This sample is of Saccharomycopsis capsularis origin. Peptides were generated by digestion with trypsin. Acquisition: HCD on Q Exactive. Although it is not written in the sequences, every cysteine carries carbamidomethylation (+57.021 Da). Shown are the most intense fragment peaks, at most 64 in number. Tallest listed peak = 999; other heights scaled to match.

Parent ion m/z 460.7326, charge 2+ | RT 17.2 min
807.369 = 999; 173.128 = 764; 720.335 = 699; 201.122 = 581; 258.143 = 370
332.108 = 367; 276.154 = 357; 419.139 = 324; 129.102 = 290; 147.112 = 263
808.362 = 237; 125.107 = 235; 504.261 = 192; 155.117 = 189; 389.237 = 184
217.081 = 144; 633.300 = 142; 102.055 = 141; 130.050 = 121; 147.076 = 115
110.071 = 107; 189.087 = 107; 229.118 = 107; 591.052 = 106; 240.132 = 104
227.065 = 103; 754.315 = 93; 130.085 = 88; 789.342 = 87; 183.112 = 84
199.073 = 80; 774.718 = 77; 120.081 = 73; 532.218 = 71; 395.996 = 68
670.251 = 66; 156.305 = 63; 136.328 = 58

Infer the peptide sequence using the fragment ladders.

Precursor (2+) at m/z 460.7326: neutral mass 919.451 Da.

Series: y; read from: C-terminus; start: water plus a proton (19.018):
y1 147.112: +128.094 = K
y2 276.154: +129.042 = E
y3 389.237: +113.083 = L/I
y4 504.261: +115.024 = D
y5 633.300: +129.039 = E
y6 720.335: +87.035 = S
y7 807.369: +87.034 = S
Subtracting the last y ion from MH+: 113.09 = L/I

b series, N-terminal end first, starting from the mass of a proton (1.007):
b2 201.122: +200.115 = a gap, perhaps L/I + S, or T + V
b? 532.218: +331.096 = an open gap
Subtracting water and the last b ion from MH+: 370.23 = an open gap

The spectrum is assigned to LSSEDIEK, calculated mass 919.450 Da. The steps do not tell L from I, so the letters chosen there are not shown by the ladders.

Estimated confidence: 99%
Fragment assignments: 102.055 = E immonium, 129.102 = y1-H2O, 130.085 = y1-NH3, 147.112 = y1, 173.128 = a2, 183.112 = b2-H2O, 189.087 = int(SE-CO), 201.122 = b2, 217.081 = int(SE), 229.118 = int(DI), 258.143 = y2-H2O, 276.154 = y2, 332.108 = int(SED), 389.237 = y3, 419.139 = int(SSED), 504.261 = y4, 532.218 = b5, 633.300 = y5, 720.335 = y6, 807.369 = y7